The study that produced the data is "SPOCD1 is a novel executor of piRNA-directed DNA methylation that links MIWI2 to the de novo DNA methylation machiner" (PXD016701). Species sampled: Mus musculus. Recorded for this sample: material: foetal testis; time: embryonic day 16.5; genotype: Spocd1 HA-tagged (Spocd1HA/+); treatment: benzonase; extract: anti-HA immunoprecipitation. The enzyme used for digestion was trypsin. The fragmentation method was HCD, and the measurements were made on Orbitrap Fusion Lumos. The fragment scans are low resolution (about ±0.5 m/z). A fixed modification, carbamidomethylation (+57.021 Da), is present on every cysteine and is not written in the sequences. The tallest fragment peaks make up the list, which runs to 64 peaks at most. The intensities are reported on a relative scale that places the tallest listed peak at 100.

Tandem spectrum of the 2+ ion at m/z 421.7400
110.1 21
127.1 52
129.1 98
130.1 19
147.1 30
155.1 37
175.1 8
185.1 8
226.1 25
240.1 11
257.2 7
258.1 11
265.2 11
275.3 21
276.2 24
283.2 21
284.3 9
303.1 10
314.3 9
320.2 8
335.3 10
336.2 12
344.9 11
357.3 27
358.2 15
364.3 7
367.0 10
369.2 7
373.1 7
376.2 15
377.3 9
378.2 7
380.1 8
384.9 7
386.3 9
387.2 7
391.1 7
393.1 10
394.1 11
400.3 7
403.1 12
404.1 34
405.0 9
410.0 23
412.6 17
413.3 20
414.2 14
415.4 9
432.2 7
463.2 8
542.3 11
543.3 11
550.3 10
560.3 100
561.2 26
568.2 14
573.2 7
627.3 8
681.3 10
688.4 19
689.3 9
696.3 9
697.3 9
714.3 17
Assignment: GPKPSTQK (near certain)
Mods: none; Chemical formula: C36H63N11O12; Monoisotopic mass: 841.4658 Da; Precursor error: -0.4 ppm; Cleavages seen: 6 of 7; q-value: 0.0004; Protein match: SWI/SNF-related matrix-associated actin-dependent regulator of chromatin subfamily A member 5 (Smarca5, Q91ZW3); Species: Mus musculus; Precursor neutral mass: 841.465 Da; Order taken from the database: G1-P2
Annotation:
  127.1 a2
  129.1 y1-H2O
  147.1 y1
  155.1 b2
  257.2 y2-H2O
  258.1 y2-NH3
  265.2 b3-H2O
  275.3 y2
  283.2 b3
  344.9 y6++
  376.2 y3
  380.1 b4
  463.2 y4
  542.3 y5-H2O
  550.3 b6-H2O
  560.3 y5
  561.2 y5 isotope
  568.2 b6
  688.4 y6
  689.3 y6 isotope
  696.3 b7